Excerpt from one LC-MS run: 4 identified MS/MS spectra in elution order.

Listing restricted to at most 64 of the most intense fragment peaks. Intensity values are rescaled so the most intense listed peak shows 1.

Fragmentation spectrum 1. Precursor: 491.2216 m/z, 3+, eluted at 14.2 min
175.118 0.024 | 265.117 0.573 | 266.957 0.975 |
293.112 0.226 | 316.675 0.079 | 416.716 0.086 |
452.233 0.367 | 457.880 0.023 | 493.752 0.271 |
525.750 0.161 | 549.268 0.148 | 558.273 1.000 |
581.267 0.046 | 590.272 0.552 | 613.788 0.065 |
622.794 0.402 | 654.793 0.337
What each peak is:
- 175.118: y1
- 265.117: a2
- 293.112: b2
- 316.675: y5^2
- 416.716: y7^2
- 452.233: y8^2
- 493.752: y9-CH4SO^2
- 525.750: y9^2
- 558.273: y10-CH4SO^2
- 581.267: y10-H2O^2
- 590.272: y10^2
- 622.794: y11-CH4SO^2
- 654.793: y11^2
Putative peptide: YEEM(+15.99)AAEAERTR (firm, 99%)

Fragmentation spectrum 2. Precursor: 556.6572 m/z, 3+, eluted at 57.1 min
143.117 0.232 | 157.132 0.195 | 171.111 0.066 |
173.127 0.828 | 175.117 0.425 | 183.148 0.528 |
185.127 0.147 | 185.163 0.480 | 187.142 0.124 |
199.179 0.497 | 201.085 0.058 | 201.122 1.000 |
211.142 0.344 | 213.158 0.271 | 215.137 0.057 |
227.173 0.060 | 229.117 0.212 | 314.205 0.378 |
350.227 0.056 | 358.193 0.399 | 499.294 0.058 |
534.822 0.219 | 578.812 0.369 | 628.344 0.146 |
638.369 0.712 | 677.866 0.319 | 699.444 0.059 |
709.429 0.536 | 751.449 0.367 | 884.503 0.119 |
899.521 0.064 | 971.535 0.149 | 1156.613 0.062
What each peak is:
- 143.117: internal-IG-CO
- 171.111: internal-IG
- 173.127: a2
- 175.117: y1
- 185.163: internal-LV-CO
- 199.179: internal-IL-CO
- 201.122: b2
- 213.158: internal-LV
- 227.173: internal-IL
- 314.205: b3
- 578.812: y12^2
- 628.344: y13^2
- 638.369: y6
- 751.449: y7
- 971.535: y9
- 1156.613: y12
Putative peptide: SILVVGGAGYIGAHVVR (firm, 99%)

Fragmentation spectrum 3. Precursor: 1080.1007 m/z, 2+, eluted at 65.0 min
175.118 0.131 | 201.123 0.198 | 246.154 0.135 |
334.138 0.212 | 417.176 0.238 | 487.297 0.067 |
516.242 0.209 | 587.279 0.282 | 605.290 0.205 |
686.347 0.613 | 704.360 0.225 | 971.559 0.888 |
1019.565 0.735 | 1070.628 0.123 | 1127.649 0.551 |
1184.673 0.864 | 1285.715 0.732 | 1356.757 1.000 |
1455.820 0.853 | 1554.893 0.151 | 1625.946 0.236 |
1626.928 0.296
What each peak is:
- 175.118: y1
- 201.123: internal-TV
- 246.154: y2
- 334.138: b3
- 417.176: b4-H2O
- 487.297: y4
- 516.242: b5-H2O
- 587.279: b6-H2O
- 605.290: b6
- 686.347: b7-H2O
- 704.360: b7
- 971.559: y9
- 1070.628: y10
- 1127.649: y11
- 1184.673: y12
- 1285.715: y13
- 1356.757: y14
- 1455.820: y15
- 1554.893: y16
Putative peptide: FGETVAVVATGGVGTNIVQIAR (firm, 99%)

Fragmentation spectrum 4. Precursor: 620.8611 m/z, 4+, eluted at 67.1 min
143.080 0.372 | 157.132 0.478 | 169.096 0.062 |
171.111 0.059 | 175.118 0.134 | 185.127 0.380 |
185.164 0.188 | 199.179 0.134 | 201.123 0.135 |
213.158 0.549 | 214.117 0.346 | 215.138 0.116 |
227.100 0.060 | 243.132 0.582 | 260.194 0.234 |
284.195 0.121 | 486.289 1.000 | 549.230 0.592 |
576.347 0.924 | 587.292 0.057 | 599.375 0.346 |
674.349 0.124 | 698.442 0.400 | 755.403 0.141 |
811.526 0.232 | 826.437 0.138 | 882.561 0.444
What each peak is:
- 143.080: b2
- 157.132: internal-AL-CO
- 171.111: internal-AV
- 185.127: internal-AL
- 185.164: internal-LV-CO
- 201.123: internal-LS
- 213.158: internal-LV
- 214.117: b3
- 215.138: internal-EL-CO
- 227.100: internal-PE
- 243.132: internal-EL
- 260.194: y2
- 284.195: internal-VAL
- 486.289: y4
- 599.375: y5
- 674.349: b7
- 698.442: y6
- 811.526: y7
- 826.437: b18-H2O^2
- 882.561: y8
Putative peptide: AAALSM(+15.99)IPTKTGAAQAVALVIPELK (good, 90%)

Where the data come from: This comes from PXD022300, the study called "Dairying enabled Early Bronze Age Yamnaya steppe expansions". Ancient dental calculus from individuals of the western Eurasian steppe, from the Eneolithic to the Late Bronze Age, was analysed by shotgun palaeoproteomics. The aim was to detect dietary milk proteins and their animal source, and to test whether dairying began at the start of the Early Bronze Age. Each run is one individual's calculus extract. Calculus decalcified in EDTA; proteins digested with trypsin by filter-aided sample preparation or SP3; C18 StageTip cleanup; nanoLC-MS/MS on a C18 HSS T3 column, data-dependent HCD on a Q Exactive HF or a Q Exactive. Sample details: organism: Homo sapiens; material: dental calculus (ancient). Peptides were generated by digestion with trypsin. MS used: Q Exactive HF.